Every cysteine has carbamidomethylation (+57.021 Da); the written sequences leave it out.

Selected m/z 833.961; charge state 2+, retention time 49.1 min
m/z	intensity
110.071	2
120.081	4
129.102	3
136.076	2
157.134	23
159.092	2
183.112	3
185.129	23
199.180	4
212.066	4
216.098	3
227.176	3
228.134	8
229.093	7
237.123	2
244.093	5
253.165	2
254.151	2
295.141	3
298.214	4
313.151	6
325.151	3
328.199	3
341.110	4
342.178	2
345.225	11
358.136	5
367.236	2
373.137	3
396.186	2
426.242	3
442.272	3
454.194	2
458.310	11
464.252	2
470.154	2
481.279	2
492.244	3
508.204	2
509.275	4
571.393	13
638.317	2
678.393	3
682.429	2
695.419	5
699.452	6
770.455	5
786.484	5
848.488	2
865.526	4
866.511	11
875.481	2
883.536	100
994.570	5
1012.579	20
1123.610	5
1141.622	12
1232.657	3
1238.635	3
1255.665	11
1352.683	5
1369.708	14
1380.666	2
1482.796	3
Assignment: ALLNNEEPSQLLRGL, probability 99%
Modified residues: none
Monoisotopic mass: 1665.9050 Da
Backbone bonds with an ion: 11 of 14
Precursor neutral mass: 1665.907 Da
Order not shown by the fragments: A1-L2, R13-L15
Identified fragments:
110.071	2	n/a
120.081	4	n/a
129.102	3	n/a
136.076	2	n/a
157.134	23	a2
159.092	2	n/a
183.112	3	n/a
185.129	23	b2
199.180	4	int. LL-CO
212.066	4	n/a
216.098	3	int. SQ
227.176	3	int. LL
228.134	8	int. LN
229.093	7	int. NN
237.123	2	n/a
244.093	5	int. NE
253.165	2	n/a
254.151	2	n/a
295.141	3	int. PSQ-H2O
298.214	4	b3
313.151	6	int. PSQ
325.151	3	n/a
328.199	3	y3-NH3
341.110	4	n/a
342.178	2	int. LNN
345.225	11	y3
358.136	5	int. NNE
367.236	2	n/a
373.137	3	int. NEE
396.186	2	n/a
426.242	3	n/a
442.272	3	y8++
454.194	2	n/a
458.310	11	y4
464.252	2	n/a
470.154	2	n/a
481.279	2	n/a
492.244	3	n/a
508.204	2	n/a
509.275	4	b5-NH3
571.393	13	y5
638.317	2	b6-NH3
678.393	3	n/a
682.429	2	y6-NH3
695.419	5	int. PSQLLR
699.452	6	y6
770.455	5	n/a
786.484	5	y7
848.488	2	n/a
865.526	4	y8-H2O
866.511	11	y8-NH3
875.481	2	n/a
883.536	100	y8
994.570	5	y9-H2O
1012.579	20	y9
1123.610	5	y10-H2O
1141.622	12	y10
1232.657	3	n/a
1238.635	3	y11-NH3
1255.665	11	y11
1352.683	5	y12-NH3
1369.708	14	y12
1380.666	2	n/a
1482.796	3	y13

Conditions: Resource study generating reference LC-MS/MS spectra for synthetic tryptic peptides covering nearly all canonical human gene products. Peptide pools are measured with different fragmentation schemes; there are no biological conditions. Fragmentation by HCD. These are synthetic peptides, not a digest.